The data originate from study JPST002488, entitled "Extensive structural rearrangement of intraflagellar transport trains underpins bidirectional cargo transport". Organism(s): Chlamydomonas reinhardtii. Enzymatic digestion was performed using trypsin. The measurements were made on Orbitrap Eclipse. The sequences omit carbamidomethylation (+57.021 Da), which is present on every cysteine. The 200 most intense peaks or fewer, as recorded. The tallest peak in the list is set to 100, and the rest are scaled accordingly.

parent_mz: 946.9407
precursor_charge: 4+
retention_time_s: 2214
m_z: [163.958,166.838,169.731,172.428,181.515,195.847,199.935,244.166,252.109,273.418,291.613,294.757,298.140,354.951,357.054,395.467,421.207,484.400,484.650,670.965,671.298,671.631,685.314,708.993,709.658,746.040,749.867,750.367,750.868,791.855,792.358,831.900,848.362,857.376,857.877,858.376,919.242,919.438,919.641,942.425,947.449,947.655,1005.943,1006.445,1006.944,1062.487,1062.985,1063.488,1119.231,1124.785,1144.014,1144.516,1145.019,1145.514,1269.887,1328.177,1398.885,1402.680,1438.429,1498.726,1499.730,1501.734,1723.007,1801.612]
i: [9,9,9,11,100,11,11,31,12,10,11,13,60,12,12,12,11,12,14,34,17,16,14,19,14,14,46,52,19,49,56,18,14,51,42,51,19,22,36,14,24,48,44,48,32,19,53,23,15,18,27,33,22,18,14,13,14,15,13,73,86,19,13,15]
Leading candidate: NHFPAHYQGISDTNMPAELYPNYCTIEYTLPK (toss-up)
Matched peaks: [(244.166, "y2"), (252.109, "b2"), (298.140, "internal PAE"), (670.965, "b18^3"), (671.298, "b18^3 M+1"), (671.631, "b18^3 M+2"), (749.867, "y12^2"), (750.367, "y12^2 M+1"), (750.868, "y12^2 M+2"), (791.855, "b14^2"), (792.358, "b14^2 M+1"), (857.376, "b15^2"), (857.877, "b15^2 M+1"), (858.376, "b15^2 M+2"), (1005.943, "b18^2"), (1006.445, "b18^2 M+1"), (1006.944, "b18^2 M+2"), (1062.487, "b19^2"), (1144.014, "b20^2"), (1144.516, "b20^2 M+1"), (1145.019, "b20^2 M+2"), (1145.514, "b20^2 M+3"), (1498.726, "y12"), (1499.730, "y12 M+1")]